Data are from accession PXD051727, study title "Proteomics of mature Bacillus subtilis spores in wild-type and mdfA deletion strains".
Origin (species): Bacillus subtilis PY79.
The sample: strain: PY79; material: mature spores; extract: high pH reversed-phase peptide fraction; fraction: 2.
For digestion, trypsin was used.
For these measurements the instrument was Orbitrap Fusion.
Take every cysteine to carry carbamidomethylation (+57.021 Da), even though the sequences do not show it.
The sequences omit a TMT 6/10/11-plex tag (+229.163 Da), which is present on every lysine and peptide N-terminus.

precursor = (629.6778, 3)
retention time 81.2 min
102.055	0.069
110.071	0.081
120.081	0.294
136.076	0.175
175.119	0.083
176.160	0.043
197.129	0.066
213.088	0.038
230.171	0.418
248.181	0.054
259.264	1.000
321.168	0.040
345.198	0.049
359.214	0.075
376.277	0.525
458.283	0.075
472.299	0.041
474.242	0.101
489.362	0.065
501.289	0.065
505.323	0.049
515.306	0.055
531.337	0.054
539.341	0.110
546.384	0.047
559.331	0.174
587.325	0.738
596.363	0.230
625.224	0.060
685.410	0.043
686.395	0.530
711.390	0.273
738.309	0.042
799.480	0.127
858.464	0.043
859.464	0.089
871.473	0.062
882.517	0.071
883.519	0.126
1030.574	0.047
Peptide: ELDVITEFDGYK - confident
Modifications: only the fixed ones; Elemental formula: C81[13C]8H137N15[15N]2O27; Theoretical neutral mass: 1886.0079 Da; Matched intensity: 62%; Bonds covered: 10 of 11; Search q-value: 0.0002; From protein: Uncharacterized serine protease YyxA (yyxA, P39668); Measured neutral mass: 1886.012 Da; Stretches of unproven order: T6-E7
Interpreted peaks:
y(1) 376.277
y(2) 539.341
y(3) 596.363
y(4) 711.390
y(5) 858.464
b(1) 359.214
b(2) 472.299
b(3) 587.325
b(4) 686.395
b(5) 799.480
b(6)-18 882.517
a(3) 559.331
immonium E 102.055
immonium F 120.081
immonium Y 136.076
whole tag 230.171